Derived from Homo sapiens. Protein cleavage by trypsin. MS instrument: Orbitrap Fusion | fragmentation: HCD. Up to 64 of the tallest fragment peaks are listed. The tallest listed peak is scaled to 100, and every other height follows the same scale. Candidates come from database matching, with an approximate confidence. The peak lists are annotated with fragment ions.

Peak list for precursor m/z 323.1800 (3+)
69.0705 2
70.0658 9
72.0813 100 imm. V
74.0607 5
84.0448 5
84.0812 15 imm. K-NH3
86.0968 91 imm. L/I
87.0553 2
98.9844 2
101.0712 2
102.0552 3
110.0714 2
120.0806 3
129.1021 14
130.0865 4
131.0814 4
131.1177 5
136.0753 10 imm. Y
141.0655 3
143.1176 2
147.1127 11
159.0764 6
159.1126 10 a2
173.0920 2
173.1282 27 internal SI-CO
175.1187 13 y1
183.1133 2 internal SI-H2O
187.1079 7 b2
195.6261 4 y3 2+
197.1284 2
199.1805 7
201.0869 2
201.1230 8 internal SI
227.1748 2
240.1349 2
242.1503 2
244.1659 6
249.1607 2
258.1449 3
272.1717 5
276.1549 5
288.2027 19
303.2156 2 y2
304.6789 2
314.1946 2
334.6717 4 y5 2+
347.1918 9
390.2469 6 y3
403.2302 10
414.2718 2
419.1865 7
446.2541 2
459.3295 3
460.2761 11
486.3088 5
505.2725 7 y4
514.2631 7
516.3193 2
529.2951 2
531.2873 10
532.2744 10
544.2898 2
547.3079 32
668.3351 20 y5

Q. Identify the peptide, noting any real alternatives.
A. VSIYDSKR
Certainty: 99%

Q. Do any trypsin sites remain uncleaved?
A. 1 missed, following K7.

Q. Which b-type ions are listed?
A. b2.

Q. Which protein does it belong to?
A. Double-stranded RNA-specific adenosine deaminase (ADAR, P55265), residues 1109 to 1116.